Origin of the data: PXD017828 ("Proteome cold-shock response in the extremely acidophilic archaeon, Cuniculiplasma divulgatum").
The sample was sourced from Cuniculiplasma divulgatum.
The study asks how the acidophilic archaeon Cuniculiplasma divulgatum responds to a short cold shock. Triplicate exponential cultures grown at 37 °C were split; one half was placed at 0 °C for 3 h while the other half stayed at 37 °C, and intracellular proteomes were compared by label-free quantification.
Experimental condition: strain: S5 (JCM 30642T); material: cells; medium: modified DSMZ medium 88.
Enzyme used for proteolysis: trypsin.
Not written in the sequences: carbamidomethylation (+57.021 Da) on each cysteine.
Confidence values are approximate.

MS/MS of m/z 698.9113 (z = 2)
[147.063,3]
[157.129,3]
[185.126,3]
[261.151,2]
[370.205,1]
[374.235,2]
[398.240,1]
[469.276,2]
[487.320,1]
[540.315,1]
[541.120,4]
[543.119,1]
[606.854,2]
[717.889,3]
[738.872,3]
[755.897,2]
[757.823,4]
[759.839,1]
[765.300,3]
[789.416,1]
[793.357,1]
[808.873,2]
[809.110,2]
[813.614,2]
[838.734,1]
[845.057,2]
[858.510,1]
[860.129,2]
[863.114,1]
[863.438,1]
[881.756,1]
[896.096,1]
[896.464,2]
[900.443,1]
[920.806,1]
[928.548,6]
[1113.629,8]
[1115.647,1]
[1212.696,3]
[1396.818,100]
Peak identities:
261.15	y2
374.24	y3
487.32	y4
928.55	y8
1113.63	y10
1212.70	y11
606.85	y11²⁺
185.13	b2
398.24	b4
469.28	b5
540.32	b6
1396.82	precursor
Leading candidate: ALVNAALQELLNK
Est. probability: 99%
Chemical formula: C62H109N17O19
Calculated monoisotopic mass: 1395.8086 Da
Precursor mass error: -0.4 ppm
Intensity explained: 72%
Bond coverage: 8 of 12
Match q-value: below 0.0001
Neutral mass: 1395.808 Da
Order not fixed by the main ion series: A1-L2, L7-E9, N12-K13